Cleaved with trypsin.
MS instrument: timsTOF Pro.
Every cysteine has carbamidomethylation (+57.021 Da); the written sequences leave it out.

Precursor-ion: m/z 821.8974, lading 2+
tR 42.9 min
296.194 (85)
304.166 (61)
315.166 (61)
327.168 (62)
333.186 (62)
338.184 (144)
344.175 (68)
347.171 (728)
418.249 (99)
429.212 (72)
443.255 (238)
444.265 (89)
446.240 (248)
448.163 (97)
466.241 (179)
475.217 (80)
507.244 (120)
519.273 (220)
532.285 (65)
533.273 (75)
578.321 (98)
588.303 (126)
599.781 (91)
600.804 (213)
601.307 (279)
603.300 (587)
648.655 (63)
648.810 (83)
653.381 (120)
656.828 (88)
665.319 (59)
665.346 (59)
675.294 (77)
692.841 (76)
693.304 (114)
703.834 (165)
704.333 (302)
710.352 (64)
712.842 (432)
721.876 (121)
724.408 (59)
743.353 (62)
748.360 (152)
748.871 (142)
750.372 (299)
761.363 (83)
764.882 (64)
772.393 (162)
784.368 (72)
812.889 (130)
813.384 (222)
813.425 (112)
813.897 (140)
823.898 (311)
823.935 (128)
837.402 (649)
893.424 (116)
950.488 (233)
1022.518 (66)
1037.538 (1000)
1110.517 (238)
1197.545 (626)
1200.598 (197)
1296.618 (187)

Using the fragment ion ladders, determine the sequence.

The precursor at m/z 821.8974 with charge 2+ has a neutral mass of 1641.780 Da.

The y ions, taken from the C-terminus, build up from water plus a proton (19.018):
y2 338.184: +319.166 = perhaps R + Y (order unknown)
y3 466.241: +128.057 = Q
y4 603.300: +137.059 = H
y5 750.372: +147.072 = F
y6 837.402: +87.030 = S
y7 950.488: +113.086 = L/I
y8 1110.517: +160.029 = C(+57.02)
y9 1197.545: +87.028 = S
y10 1296.618: +99.073 = V
Remaining mass between the last y ion and MH+: 346.17 = unidentified residues

b fragments, read from the N-terminus, starting with one proton (1.007):
b(n) 347.171: +346.164 = unidentified residues
b(n) 446.240: +99.069 = V
b(n) 533.273: +87.033 = S
b(n) 693.304: +160.031 = C(+57.02)
b(n) 893.424: +200.120 = perhaps L/I + S, or T + V (order unknown)

Partial sequence: <gap 346.164>VSCLSFHQ<gap 319.166>. Read L as L or I.

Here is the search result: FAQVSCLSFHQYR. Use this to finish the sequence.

346.164 Da is FAQ, whose residues add up to 346.164.
319.166 Da is YR, whose residues add up to 319.164.
Peptide mass: 1641.772 Da (calculated).

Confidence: 0.99
Marked peaks:
y2	338.184
y3	466.241
y4	603.300
y5	750.372
y6	837.402
y7	950.488
y8	1110.517
y9	1197.545
y10	1296.618
y10^2	648.810
y11^2	712.842
y12^2	748.360
b3	347.171
b4	446.240
b5	533.273
b6	693.304
b8	893.424
y11-18^2	703.834
y11-17^2	704.333
b4-17	429.212
b6-18	675.294
a4	418.249
parent-18^2	812.889
parent-17^2	813.384
int. QVS	315.166